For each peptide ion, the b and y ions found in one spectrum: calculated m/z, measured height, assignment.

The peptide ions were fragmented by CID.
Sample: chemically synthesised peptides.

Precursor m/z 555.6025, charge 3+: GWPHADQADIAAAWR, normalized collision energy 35
[
- 175.119	31 y1
- 181.103	1 y2++
- 244.108	67 b2
- 252.140	4 y4++
- 275.132	2 b5++
- 287.658	36 y5++
- 341.161	67 b3
- 344.200	95 y6++
- 361.198	186 y2
- 396.675	24 b7++
- 401.714	22 y7++
- 432.193	430 b8++
- 432.235	430 y3
- 437.233	25 y8++
- 478.220	54 b4
- 489.707	208 b9++
- 501.262	15 y9++
- 503.272	793 y4
- 546.249	207 b10++
- 549.257	15 b5
- 558.775	8 y10++
- 574.310	1000 y5
- 581.767	522 b11++
- 594.294	32 y11++
- 617.286	249 b12++
- 652.805	185 b13++
- 664.284	40 b6
- 687.394	110 y6
- 711.350	345 y13++
- 745.844	111 b14++
- 792.342	26 b7
- 802.421	81 y7
- 804.389	13 y14++
- 863.379	60 b8
- 873.458	15 y8
- 978.406	134 b9
- 1091.490	21 b10
- 1162.528	2 b11
- 1304.602	1 b13
]

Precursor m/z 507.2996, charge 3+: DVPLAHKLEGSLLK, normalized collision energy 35
[
- 147.113	1 y1
- 187.144	104 y3++
- 215.103	46 b2
- 259.171	1 y5++
- 260.197	1 y2
- 312.155	3 b3
- 317.171	1 b6++
- 373.281	1 y3
- 380.234	5 y7++
- 381.219	1 b7++
- 425.239	2 b4
- 437.761	13 b8++
- 444.282	8 y8++
- 460.313	1 y4
- 496.277	5 b5
- 502.282	1 b9++
- 512.811	4 y9++
- 517.334	10 y5
- 530.793	1 b10++
- 548.330	52 y10++
- 574.309	1 b11++
- 604.872	36 y11++
- 630.851	3 b12++
- 633.336	3 b6
- 646.377	10 y6
- 653.398	1000 y12++
- 687.393	7 b13++
- 702.932	1 y13++
- 759.461	10 y7
- 761.430	3 b7
- 874.515	1 b8
- 887.556	2 y8
- 1024.615	1 y9
- 1095.652	1 y10
]

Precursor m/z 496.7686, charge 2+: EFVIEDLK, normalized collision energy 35
[
- 147.113	12 y1
- 260.197	108 y2
- 277.118	47 b2
- 309.179	3 y5++
- 358.713	176 y6++
- 375.224	330 y3
- 376.187	71 b3
- 432.247	3 y7++
- 489.271	7 b4
- 504.266	1000 y4
- 617.350	631 y5
- 618.313	132 b5
- 716.419	162 y6
- 733.340	35 b6
- 846.424	5 b7
- 863.487	2 y7
]

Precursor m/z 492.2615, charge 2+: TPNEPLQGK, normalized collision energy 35
[
- 147.113	4 y1
- 199.108	100 b2
- 204.134	84 y2
- 223.142	1 y4++
- 271.668	13 y5++
- 313.151	11 b3
- 332.193	43 y3
- 336.190	1 y6++
- 393.211	107 y7++
- 441.738	1000 y8++
- 442.193	1000 b4
- 445.277	19 y4
- 539.246	5 b5
- 542.330	649 y5
- 652.330	45 b6
- 671.372	116 y6
- 780.389	78 b7
- 785.415	306 y7
- 837.410	15 b8
- 882.468	17 y8
]

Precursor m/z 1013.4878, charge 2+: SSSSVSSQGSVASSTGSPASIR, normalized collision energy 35
[
- 288.203	4 y2
- 349.135	4 b4
- 375.235	103 y3
- 446.272	14 y4
- 448.204	21 b5
- 517.267	21 y11++
- 535.236	16 b6
- 543.325	644 y5
- 610.318	2 y13++
- 622.268	7 b7
- 630.357	172 y6
- 687.378	351 y7
- 702.857	9 y15++
- 746.374	6 y16++
- 750.326	65 b8
- 788.426	318 y8
- 789.890	95 y17++
- 807.348	24 b9
- 839.424	67 y18++
- 875.458	385 y9
- 882.940	29 y19++
- 894.380	49 b10
- 926.456	105 y20++
- 962.490	782 y10
- 969.972	5 y21++
- 993.448	140 b11
- 1033.527	1000 y11
- 1064.485	146 b12
- 1132.596	239 y12
- 1151.517	99 b13
- 1219.628	143 y13
- 1238.550	45 b14
- 1276.649	534 y14
- 1339.597	49 b15
- 1396.619	56 b16
- 1404.708	154 y15
- 1483.651	274 b17
- 1491.740	198 y16
- 1578.772	364 y17
- 1651.741	85 b19
- 1738.773	38 b20
- 1764.872	2 y19
- 1851.857	63 b21
- 1851.904	63 y20
]

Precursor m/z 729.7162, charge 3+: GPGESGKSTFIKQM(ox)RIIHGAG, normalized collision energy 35
[
- 212.103	7 b3
- 284.166	24 y6++
- 307.151	3 b7++
- 341.146	196 b4
- 341.157	196 y4
- 362.217	7 y7++
- 401.190	18 b9++
- 428.178	42 b5
- 454.241	36 y5
- 485.199	18 b6
- 499.764	50 y9++
- 563.811	22 y10++
- 567.325	48 y6
- 595.314	50 b12++
- 613.294	73 b7
- 620.353	38 y11++
- 693.887	63 y12++
- 700.326	77 b8
- 723.426	36 y7
- 732.861	3 b14++
- 744.411	19 y13++
- 787.927	150 y14++
- 801.374	18 b9
- 810.912	34 b15++
- 851.975	57 y15++
- 867.454	123 b16++
- 870.461	54 y8
- 880.485	84 y16++
- 923.996	1000 b17++
- 924.001	1000 y17++
- 948.442	60 b10
- 988.523	76 y18++
- 992.525	180 b18++
- 998.520	84 y9
- 1017.033	274 y19++
- 1021.036	11 b19++
- 1056.555	8 b20++
- 1061.526	91 b11
- 1065.560	11 y20++
- 1126.615	33 y10
- 1189.621	41 b12
- 1239.699	1 y11
- 1317.680	2 b13
- 1574.847	2 y14
]

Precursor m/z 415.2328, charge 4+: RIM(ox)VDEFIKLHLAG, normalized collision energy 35
[
- 147.076	7 y2
- 199.113	32 y4++
- 209.118	455 b3++
- 251.166	7 y7+++
- 258.652	19 b4++
- 260.160	16 y3
- 270.192	202 b2
- 300.188	8 y8+++
- 316.165	72 b5++
- 319.703	39 y6++
- 343.203	16 y9+++
- 376.245	58 y7++
- 380.687	63 b6++
- 381.545	61 y10+++
- 383.543	31 b9+++
- 397.219	151 y4
- 414.568	1 y11+++
- 417.228	6 b3
- 421.237	1 b10+++
- 449.779	52 y8++
- 454.221	10 b7++
- 463.580	119 y12+++
- 466.924	31 b11+++
- 501.274	25 y13+++
- 504.618	13 b12+++
- 510.303	15 y5
- 510.763	15 b8++
- 514.300	292 y9++
- 516.296	58 b4
- 571.814	715 y10++
- 574.810	10 b9++
- 621.348	1000 y11++
- 631.323	12 b5
- 631.352	12 b10++
- 638.398	13 y6
- 694.866	12 y12++
- 699.882	24 b11++
- 751.408	17 y13++
- 751.482	17 y7
- 760.366	2 b6
- 898.551	4 y8
- 907.434	1 b7
- 1020.518	1 b8
- 1027.594	1 y9
]

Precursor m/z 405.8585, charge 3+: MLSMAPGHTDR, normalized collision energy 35
[
- 145.577	4 y2++
- 175.119	59 y1
- 196.100	3 y3++
- 245.132	1000 b2
- 264.630	24 y4++
- 290.146	99 y2
- 293.141	16 y5++
- 332.164	111 b3
- 341.667	300 y6++
- 377.186	570 y7++
- 391.194	109 y3
- 463.204	21 b4
- 521.228	25 b10++
- 528.253	27 y4
- 534.241	644 b5
- 542.764	918 y10++
- 585.274	24 y5
- 682.327	297 y6
- 753.364	54 y7
- 884.404	5 y8
]

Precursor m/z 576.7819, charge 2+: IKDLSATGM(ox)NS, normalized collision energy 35
[
- 220.093	95 y2
- 242.186	130 b2
- 357.213	130 b3
- 365.211	19 b7++
- 367.128	69 y3
- 424.150	444 y4
- 467.239	179 b9++
- 470.297	555 b4
- 520.240	142 y10++
- 524.261	751 b10++
- 525.197	976 y5
- 557.329	588 b5
- 596.234	399 y6
- 628.366	866 b6
- 683.266	683 y7
- 729.414	1000 b7
- 786.436	88 b8
- 796.351	119 y8
- 911.378	344 y9
- 933.471	337 b9
- 1039.472	101 y10
- 1047.514	24 b10
]